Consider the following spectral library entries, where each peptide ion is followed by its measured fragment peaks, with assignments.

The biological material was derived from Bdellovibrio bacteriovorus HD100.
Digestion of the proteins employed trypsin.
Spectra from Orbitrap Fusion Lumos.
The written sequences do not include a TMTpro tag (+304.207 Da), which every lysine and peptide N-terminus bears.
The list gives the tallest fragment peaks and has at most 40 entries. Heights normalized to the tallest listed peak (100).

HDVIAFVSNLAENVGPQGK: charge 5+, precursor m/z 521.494
120.081 11 imm F
149.045 6
167.055 9
223.064 6
226.822 58
279.153 19 b2 2+
299.061 25
301.058 35
314.691 16
328.688 44 b3 2+
346.974 10
358.716 14 y4-NH3 2+
361.027 10
367.229 17 y4 2+
371.233 10
385.230 51 b4 2+
417.033 16
418.299 7
420.247 7
420.748 100 b5 2+
451.319 16 y1
480.285 11
494.283 30 b6 2+
508.341 60 y2
543.817 7 b7 2+
557.298 11 b2
578.329 18 b8-H2O 2+
587.333 8 b8 2+
602.418 11
619.369 15 y3-NH3
635.348 8 b9-H2O 2+
636.402 10 y3
656.369 13 b3
701.846 14
733.454 15 y4
765.481 7
769.455 10 b4
790.475 18 y5
840.490 19 b5
987.561 8 b6
ID confidence: firm

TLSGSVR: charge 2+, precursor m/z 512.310
175.119 38 y1
226.812 5
226.827 22
230.170 4
257.161 5 y2-NH3
274.187 5 y2
302.162 3
323.198 5
361.220 3 y3
361.723 3
362.235 3
401.213 4 y4-NH3
406.262 10 b1
418.241 4 y4
442.274 7
480.796 14
488.250 3 y5-NH3
497.307 4
503.305 10 p-H2O 2+
505.275 6 y5
519.346 13 b2
601.328 3 y6-NH3
606.380 7 b3
618.355 8 y6
663.399 15 b4
719.406 4
722.437 8 a5
732.421 14 b5-H2O
745.387 3
750.431 37 b5
776.431 5
791.439 4
794.450 15
799.444 7
845.458 12
851.475 12
862.476 100
864.477 83
867.493 72
868.495 89
ID confidence: firm

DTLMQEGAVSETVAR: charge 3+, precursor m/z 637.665
226.810 5
226.826 25
233.179 5
240.098 5 QE-H2O internal
241.082 5
258.108 13 QE internal
260.106 9 MQ internal
305.215 6 cleaved tag
315.130 5 QEG internal
345.224 4 y3
383.212 5
406.261 20
420.242 10 b1
446.271 11 y4
451.319 11
503.280 4 b2-H2O
521.289 38 b2
525.335 5
535.317 4
553.330 16
554.844 11
563.303 5
565.286 4
575.314 11 y5
605.900 11
606.379 14 a3
616.365 6 b3-H2O
618.872 9
634.374 100 b3
662.346 49 y6
737.419 6 a4
749.400 6
761.413 23 y7
765.413 46 b4
832.451 11 y8
889.472 33 y9
893.474 10 b5
1018.513 14 y10
1113.654 6
1146.572 5 y11
ID confidence: firm

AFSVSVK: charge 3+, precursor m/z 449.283
110.071 51
223.154 9
226.813 6
226.830 6
233.178 4
251.149 13
305.214 9 cleaved tag
351.234 15
361.025 5
363.022 5
376.251 4 b1
378.239 7
388.287 4
392.236 10
407.776 5
418.297 7
440.281 5
451.319 100 y1
468.277 25
523.319 5 b2
532.322 8
533.324 83
563.399 7
564.402 53
581.361 13
584.853 5
592.340 5 b3-H2O
593.369 4
593.864 7
610.350 9 b3
618.414 8
637.420 3 y3
645.406 8
646.407 58
695.405 8
701.461 7
764.422 4
782.439 4
783.466 7
1026.581 3
ID confidence: good